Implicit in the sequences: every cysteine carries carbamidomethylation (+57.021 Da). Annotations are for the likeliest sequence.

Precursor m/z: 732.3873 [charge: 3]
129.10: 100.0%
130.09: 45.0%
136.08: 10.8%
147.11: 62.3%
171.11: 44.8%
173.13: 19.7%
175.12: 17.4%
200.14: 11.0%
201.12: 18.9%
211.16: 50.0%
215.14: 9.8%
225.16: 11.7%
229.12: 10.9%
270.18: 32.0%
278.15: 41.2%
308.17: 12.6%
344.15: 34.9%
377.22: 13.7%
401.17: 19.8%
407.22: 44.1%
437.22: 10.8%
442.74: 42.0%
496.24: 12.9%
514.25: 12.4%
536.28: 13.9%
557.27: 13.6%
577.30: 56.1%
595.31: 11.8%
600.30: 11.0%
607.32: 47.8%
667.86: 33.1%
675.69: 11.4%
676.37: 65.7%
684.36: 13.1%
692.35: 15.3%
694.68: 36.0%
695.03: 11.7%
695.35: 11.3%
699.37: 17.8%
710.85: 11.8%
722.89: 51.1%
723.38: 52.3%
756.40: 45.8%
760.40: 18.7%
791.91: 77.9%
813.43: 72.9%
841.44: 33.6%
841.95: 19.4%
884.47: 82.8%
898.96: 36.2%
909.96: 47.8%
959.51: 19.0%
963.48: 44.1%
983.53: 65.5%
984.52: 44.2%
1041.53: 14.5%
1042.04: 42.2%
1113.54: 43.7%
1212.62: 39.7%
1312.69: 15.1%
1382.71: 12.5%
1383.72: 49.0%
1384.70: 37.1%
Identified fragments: 147.11: y1 +K, 278.15: y2 +M, 377.22: y3 +V, 577.30: y5 +AE, 676.37: y6 +V, 813.43: y7 +H, 407.22: y7 2+, 884.47: y8 +A, 442.74: y8 2+, 983.53: y9 +V, 1383.72: y13, 692.35: y13 2+, 756.40: y14 2+ +K, 791.91: y15 2+ +A, 841.44: y16 2+ +V, 898.96: y17 2+ +D, 963.48: y18 2+ +E, 675.69: y19 3+ +V, 1041.53: y20 2+ +G, 171.11: b2 +LG, 270.18: b3 +V, 514.25: b5 +ED, 684.36: b7 +VA, 1113.54: b11, 557.27: b11 2+, 1212.62: b12 +V, 1382.71: b14 +VA, 760.40: b15 2+ +H, 909.96: b18 2+ +VAE, 959.51: b19 2+ +V, 129.10: y1-H2O, 130.09: y1-NH3, 496.24: b5-H2O, 595.31: b6-H2O, 200.14: internal-AK, 201.12: internal-VE-CO, 229.12: internal-VE, 308.17: internal-VAH, 344.15: internal-VED, 401.17: internal-GVED, 437.22: internal-HVAE
Leading candidate: LGVEDVAKGDEVVAHVAEVMK
Match confidence: 99%
Alternative assignments: none
Molecular formula: C95H159N25O32S
Precursor error: +4.4 ppm
Explained intensity: 72%
Observed mass: 2194.140 Da
Residues whose order the peaks leave open: G9-E11, A17-E18

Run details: Derived from Brucella abortus. Digestion enzyme: trypsin. MS used: Q Exactive.